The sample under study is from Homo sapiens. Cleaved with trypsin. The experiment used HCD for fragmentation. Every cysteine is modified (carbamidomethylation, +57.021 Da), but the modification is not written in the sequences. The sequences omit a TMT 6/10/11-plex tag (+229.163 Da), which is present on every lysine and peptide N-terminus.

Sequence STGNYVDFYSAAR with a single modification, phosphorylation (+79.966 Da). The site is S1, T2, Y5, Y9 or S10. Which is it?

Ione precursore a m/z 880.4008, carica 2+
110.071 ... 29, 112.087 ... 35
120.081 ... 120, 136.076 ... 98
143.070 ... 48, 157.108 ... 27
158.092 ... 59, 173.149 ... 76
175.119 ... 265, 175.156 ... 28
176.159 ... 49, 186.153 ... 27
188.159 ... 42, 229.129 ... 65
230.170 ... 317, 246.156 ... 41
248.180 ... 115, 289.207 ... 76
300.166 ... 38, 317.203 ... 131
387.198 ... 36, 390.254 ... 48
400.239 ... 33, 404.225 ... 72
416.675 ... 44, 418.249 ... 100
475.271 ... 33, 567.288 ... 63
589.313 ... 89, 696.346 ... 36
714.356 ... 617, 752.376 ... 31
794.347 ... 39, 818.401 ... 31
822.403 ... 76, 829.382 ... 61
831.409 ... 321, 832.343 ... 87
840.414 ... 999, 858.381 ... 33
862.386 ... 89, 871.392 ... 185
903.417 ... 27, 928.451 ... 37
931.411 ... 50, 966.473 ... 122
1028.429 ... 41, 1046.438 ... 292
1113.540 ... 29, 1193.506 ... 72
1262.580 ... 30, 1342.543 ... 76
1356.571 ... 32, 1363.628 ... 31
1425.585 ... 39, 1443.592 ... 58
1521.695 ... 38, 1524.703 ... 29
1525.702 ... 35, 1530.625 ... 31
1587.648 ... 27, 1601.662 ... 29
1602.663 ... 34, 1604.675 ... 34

When tested against b2 at 418.249, b4 at 589.313 and y11 at 1342.543, the placement at Y5 holds and the placement at T2 does not. Putting the modification on Y5 matches b1 at 317.203, b2 at 418.249 and b4 at 589.313; putting it on S1 does not. There is a fit between y6 at 714.356, b5 at 832.343 and b7 at 1046.438 and Y5, and none between y6 at 714.356, b5 at 832.343 and b7 at 1046.438 and Y9. The answer is Y5, corresponding to STGNY[+79.9663]VDFYSAAR.

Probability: 0.99
Ion assignments: 112.09 (Imm-R-NH3), 120.08 (Imm-F), 136.08 (Imm-Y), 157.11 (y1-H2O), 158.09 (y1-NH3), 175.12 (y1), 229.13 (y2-NH3), 230.17 (tag ion), 246.16 (y2), 289.21 (a1), 300.17 (y3-NH3), 317.20 (b1), 387.20 (y4-NH3), 390.25 (a2), 400.24 (b2-H2O), 404.23 (y4), 418.25 (b2), 475.27 (b3), 567.29 (y5), 589.31 (b4), 696.35 (y6-H2O), 714.36 (y6), 829.38 (y7), 831.41 (parent-H3PO4++), 832.34 (b5), 871.39 (parent-H2O++), 903.42 (a6), 928.45 (y8), 931.41 (b6), 1028.43 (b7-H2O), 1046.44 (b7), 1193.51 (b8), 1342.54 (y11), 1356.57 (b9), 1425.59 (b10-H2O), 1443.59 (b10)